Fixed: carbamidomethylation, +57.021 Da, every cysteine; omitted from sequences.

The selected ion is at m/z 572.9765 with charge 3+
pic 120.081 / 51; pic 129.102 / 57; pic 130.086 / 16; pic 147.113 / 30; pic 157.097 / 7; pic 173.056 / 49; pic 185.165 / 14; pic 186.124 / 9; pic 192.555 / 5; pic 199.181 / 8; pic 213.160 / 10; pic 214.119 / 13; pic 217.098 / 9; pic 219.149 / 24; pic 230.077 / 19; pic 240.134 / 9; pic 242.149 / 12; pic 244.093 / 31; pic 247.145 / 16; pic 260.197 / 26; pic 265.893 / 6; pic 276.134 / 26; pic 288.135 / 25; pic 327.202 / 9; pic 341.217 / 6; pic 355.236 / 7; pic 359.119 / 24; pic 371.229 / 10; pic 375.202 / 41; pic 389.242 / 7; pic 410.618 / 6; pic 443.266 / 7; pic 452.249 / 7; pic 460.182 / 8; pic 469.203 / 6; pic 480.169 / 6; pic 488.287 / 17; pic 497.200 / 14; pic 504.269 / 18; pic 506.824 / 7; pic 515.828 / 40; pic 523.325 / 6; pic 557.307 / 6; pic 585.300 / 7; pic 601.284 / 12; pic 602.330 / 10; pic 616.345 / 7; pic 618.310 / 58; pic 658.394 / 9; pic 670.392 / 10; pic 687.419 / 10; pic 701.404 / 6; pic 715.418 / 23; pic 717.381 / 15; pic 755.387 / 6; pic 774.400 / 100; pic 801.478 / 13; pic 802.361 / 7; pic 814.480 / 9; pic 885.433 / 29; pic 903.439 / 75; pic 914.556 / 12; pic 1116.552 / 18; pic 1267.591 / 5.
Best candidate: VFQLLGGVEGVNDELK 0.99
Modifications: none; Chemical formula: C77H125N19O25; Monoisotopic mass: 1715.9094 Da; Mass error: -1.0 ppm; Bond coverage: 14 of 15; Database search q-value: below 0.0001; Protein match: Protein PTCD3 homolog, mitochondrial-like (LOC113508484, A0A7E5X4M0); Residues: 167-182; Species: Trichoplusia ni
Interpreted peaks: 147.113 y1, 260.197 y2, 389.242 y3, 504.269 y4, 618.310 y5, 717.381 y6, 774.400 y7, 903.439 y8, 1116.552 y11, 247.145 b2, 375.202 b3, 488.287 b4, 658.394 b6, 715.418 b7, 814.480 b8, 129.102 y1-H2O, 130.086 y1-NH3, 371.229 y3-H2O, 601.284 y5-NH3, 885.433 y8-H2O, 219.149 a2, 687.419 a7, 157.097 int. GV, 186.124 int. VN-CO, 214.119 int. VN, 230.077 int. ND, 242.149 int. QL, 276.134 int. FQ, 327.202 int. LGGV, 341.217 int. LLGG, 355.236 int. QLL, 359.119 int. NDE, 120.081 F immonium

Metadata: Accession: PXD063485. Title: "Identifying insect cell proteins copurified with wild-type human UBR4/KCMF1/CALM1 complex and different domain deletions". The biological source of the sample is Trichoplusia ni. The digest was prepared with trypsin. MS instrument: Orbitrap Exploris 480 | fragmentation: HCD.